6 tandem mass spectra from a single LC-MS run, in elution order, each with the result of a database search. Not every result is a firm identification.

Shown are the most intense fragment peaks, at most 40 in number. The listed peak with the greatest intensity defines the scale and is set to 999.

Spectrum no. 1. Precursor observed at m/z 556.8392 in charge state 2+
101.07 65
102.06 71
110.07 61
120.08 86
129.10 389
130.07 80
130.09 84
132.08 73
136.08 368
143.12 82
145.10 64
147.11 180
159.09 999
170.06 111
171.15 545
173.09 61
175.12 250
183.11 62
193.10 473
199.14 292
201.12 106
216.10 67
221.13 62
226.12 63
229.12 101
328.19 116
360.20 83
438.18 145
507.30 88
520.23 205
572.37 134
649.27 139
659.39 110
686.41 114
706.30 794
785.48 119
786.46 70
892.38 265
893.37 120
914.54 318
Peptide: VVEVNPISKK (confidence 99%)
Identified fragments:
101.07 65 ?
102.06 71 imm E
110.07 61 ?
120.08 86 ?
129.10 389 y1-H2O
130.07 80 ?
130.09 84 y1-NH3
132.08 73 ?
136.08 368 ?
143.12 82 ?
145.10 64 ?
147.11 180 y1
159.09 999 ?
170.06 111 ?
171.15 545 a2
173.09 61 ?
175.12 250 ?
183.11 62 ?
193.10 473 ?
199.14 292 b2
201.12 106 ?
216.10 67 ?
221.13 62 ?
226.12 63 ?
229.12 101 ?
328.19 116 b3
360.20 83 ?
438.18 145 ?
507.30 88 y9++
520.23 205 ?
572.37 134 y5
649.27 139 ?
659.39 110 ?
686.41 114 y6
706.30 794 ?
785.48 119 y7
786.46 70 ?
892.38 265 ?
893.37 120 ?
914.54 318 y8

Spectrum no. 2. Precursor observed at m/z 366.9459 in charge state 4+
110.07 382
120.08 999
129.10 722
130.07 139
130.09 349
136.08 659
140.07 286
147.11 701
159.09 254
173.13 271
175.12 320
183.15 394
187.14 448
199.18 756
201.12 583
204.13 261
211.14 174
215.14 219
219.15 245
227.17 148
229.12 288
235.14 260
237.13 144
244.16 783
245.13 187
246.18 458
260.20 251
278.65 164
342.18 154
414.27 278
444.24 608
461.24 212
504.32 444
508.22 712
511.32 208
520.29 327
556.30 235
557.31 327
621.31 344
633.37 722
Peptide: ETVTIHVEPHFR (confidence 90%)
Identified fragments:
110.07 382 imm H
120.08 999 imm F
129.10 722 ?
130.07 139 ?
130.09 349 ?
136.08 659 ?
140.07 286 ?
147.11 701 ?
159.09 254 ?
173.13 271 ?
175.12 320 y1
183.15 394 ?
187.14 448 ?
199.18 756 ?
201.12 583 ?
204.13 261 ?
211.14 174 ?
215.14 219 ?
219.15 245 ?
227.17 148 ?
229.12 288 y5+++
235.14 260 ?
237.13 144 ?
244.16 783 ?
245.13 187 ?
246.18 458 ?
260.20 251 ?
278.65 164 y4++
342.18 154 ?
414.27 278 ?
444.24 608 ?
461.24 212 y7++
504.32 444 ?
508.22 712 ?
511.32 208 ?
520.29 327 ?
556.30 235 y4
557.31 327 ?
621.31 344 ?
633.37 722 ?

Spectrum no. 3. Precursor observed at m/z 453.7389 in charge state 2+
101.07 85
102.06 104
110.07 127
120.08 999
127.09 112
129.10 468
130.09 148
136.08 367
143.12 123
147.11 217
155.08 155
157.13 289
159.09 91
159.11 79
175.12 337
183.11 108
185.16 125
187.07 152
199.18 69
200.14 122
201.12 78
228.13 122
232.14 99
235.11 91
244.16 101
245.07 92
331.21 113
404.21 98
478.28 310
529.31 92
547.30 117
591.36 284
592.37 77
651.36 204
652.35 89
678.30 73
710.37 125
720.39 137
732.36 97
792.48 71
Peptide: TGPSLEFR (confidence 50%)
Identified fragments:
101.07 85 ?
102.06 104 imm E
110.07 127 ?
120.08 999 imm F
127.09 112 ?
129.10 468 ?
130.09 148 ?
136.08 367 ?
143.12 123 ?
147.11 217 ?
155.08 155 ?
157.13 289 ?
159.09 91 ?
159.11 79 ?
175.12 337 y1
183.11 108 ?
185.16 125 ?
187.07 152 ?
199.18 69 ?
200.14 122 ?
201.12 78 ?
228.13 122 a3
232.14 99 ?
235.11 91 ?
244.16 101 ?
245.07 92 ?
331.21 113 ?
404.21 98 ?
478.28 310 ?
529.31 92 ?
547.30 117 ?
591.36 284 ?
592.37 77 ?
651.36 204 y5
652.35 89 ?
678.30 73 ?
710.37 125 ?
720.39 137 ?
732.36 97 b7
792.48 71 ?

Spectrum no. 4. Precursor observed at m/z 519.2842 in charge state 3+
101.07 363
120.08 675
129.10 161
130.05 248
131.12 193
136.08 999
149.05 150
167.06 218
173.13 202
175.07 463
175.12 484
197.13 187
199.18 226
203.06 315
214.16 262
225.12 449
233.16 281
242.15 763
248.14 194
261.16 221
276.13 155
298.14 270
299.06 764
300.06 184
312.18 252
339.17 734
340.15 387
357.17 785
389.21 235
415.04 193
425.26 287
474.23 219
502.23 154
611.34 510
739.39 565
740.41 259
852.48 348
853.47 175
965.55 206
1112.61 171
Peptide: DSLQFLIQWLHR (confidence 99%)
Identified fragments:
101.07 363 imm Q
120.08 675 imm F
129.10 161 ?
130.05 248 ?
131.12 193 ?
136.08 999 ?
149.05 150 ?
167.06 218 ?
173.13 202 ?
175.07 463 a2
175.12 484 y1
197.13 187 ?
199.18 226 ?
203.06 315 b2
214.16 262 ?
225.12 449 ?
233.16 281 ?
242.15 763 ?
248.14 194 ?
261.16 221 ?
276.13 155 ?
298.14 270 b3-H2O
299.06 764 ?
300.06 184 ?
312.18 252 y2
339.17 734 ?
340.15 387 ?
357.17 785 ?
389.21 235 int LQF
415.04 193 ?
425.26 287 y3
474.23 219 ?
502.23 154 ?
611.34 510 y4
739.39 565 y5
740.41 259 ?
852.48 348 y6
853.47 175 ?
965.55 206 y7
1112.61 171 ?

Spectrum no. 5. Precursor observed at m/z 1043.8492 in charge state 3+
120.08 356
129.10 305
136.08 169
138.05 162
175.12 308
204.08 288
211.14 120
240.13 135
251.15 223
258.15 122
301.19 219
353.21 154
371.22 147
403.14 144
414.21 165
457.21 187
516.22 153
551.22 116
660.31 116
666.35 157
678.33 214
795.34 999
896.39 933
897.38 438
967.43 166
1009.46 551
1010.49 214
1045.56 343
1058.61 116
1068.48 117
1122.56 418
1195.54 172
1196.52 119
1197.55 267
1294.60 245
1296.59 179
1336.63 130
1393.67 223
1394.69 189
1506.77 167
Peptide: LHYYTPTFDGVVIGTEDVLITPFTC(+57.02)DR (confidence 99%)
Identified fragments:
120.08 356 imm F
129.10 305 ?
136.08 169 imm Y
138.05 162 ?
175.12 308 y1
204.08 288 ?
211.14 120 ?
240.13 135 ?
251.15 223 b2
258.15 122 ?
301.19 219 ?
353.21 154 ?
371.22 147 ?
403.14 144 ?
414.21 165 b3
457.21 187 ?
516.22 153 ?
551.22 116 y4
660.31 116 b5-H2O
666.35 157 ?
678.33 214 b5
795.34 999 y6
896.39 933 y7
897.38 438 ?
967.43 166 ?
1009.46 551 y8
1010.49 214 ?
1045.56 343 ?
1058.61 116 ?
1068.48 117 ?
1122.56 418 y9
1195.54 172 b10
1196.52 119 ?
1197.55 267 ?
1294.60 245 b11
1296.59 179 ?
1336.63 130 y11
1393.67 223 b12
1394.69 189 ?
1506.77 167 b13

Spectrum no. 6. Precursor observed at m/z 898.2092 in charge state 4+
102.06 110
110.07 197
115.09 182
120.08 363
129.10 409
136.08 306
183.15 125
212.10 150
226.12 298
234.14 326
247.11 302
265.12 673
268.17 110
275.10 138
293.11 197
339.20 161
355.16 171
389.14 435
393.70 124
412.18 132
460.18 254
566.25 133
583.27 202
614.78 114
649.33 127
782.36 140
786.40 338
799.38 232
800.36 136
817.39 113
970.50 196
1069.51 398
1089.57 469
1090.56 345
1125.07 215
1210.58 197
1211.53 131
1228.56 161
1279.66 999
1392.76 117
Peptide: EYNAKPNPQEGIAPGLAYFHIPLPEFLSFDSK (confidence 90%)
Identified fragments:
102.06 110 a1
110.07 197 imm H
115.09 182 ?
120.08 363 imm F
129.10 409 y1-H2O
136.08 306 imm Y
183.15 125 ?
212.10 150 int PN
226.12 298 int PQ
234.14 326 y2
247.11 302 ?
265.12 673 a2
268.17 110 int PGL
275.10 138 b2-H2O
293.11 197 b2
339.20 161 int GIAP
355.16 171 ?
389.14 435 b3-H2O
393.70 124 ?
412.18 132 int PQEG
460.18 254 b4-H2O
566.25 133 y5-NH3
583.27 202 y5
614.78 114 b11++
649.33 127 ?
782.36 140 ?
786.40 338 ?
799.38 232 b7-H2O
800.36 136 b7-NH3
817.39 113 b7
970.50 196 ?
1069.51 398 y9
1089.57 469 y19++
1090.56 345 ?
1125.07 215 y20++
1210.58 197 ?
1211.53 131 b11-NH3
1228.56 161 b11
1279.66 999 y11
1392.76 117 y12

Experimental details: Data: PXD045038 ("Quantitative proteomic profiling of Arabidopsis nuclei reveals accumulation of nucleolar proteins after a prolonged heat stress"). Organism: Arabidopsis thaliana. Sample conditions: strain: Col-0; material: seedling nuclei; time: 15-day-old seedlings; medium: MS medium with 1% sucrose; extract: nuclear protein extract. The protease used was trypsin. Which instrument? Q Exactive Plus.